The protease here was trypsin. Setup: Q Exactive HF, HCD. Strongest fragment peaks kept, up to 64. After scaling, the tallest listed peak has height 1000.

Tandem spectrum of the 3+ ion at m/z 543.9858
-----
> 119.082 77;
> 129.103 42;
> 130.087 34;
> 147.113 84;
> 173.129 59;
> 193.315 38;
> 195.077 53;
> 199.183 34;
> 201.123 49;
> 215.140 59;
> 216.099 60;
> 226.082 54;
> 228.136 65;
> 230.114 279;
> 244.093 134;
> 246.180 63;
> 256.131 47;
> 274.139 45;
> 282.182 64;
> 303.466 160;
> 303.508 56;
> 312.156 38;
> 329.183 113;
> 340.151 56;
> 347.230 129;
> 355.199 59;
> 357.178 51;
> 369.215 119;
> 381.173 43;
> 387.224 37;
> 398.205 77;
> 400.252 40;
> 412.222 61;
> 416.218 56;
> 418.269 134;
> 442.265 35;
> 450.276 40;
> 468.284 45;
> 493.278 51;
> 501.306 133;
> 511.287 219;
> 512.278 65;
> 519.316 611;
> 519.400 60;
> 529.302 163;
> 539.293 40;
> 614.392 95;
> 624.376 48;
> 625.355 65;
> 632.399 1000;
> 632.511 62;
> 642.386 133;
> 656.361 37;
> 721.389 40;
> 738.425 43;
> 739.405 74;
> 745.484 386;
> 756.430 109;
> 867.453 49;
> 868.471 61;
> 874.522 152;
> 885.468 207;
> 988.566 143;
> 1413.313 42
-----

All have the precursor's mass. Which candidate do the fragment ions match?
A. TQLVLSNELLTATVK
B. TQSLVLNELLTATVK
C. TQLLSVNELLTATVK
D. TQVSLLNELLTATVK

Pick D, TQVSLLNELLTATVK.

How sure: 0.98
Fragment matches:
129.103	y1-H2O
130.087	y1-NH3
147.113	y1
201.123	y4-NH3 2+
215.140	int(LT)
216.099	int(NE-CO)
226.082	int(NE-H2O)
228.136	int(QV)
230.114	b2
244.093	int(NE)
246.180	y2
256.131	int(TAT-H2O)
274.139	int(TAT)
312.156	b3-NH3
329.183	b3
347.230	y3
357.178	int(LNE)
387.224	int(LTAT)
398.205	b4-H2O
400.252	y4-H2O
416.218	b4
418.269	y4
501.306	y5-H2O
511.287	b5-H2O
512.278	b5-NH3
519.316	y5
529.302	b5
614.392	y6-H2O
624.376	b6-H2O
625.355	b6-NH3
632.399	y6
642.386	b6
738.425	b7-H2O
739.405	b7-NH3
745.484	y7
756.430	b7
867.453	b8-H2O
874.522	y8
885.468	b8
988.566	y9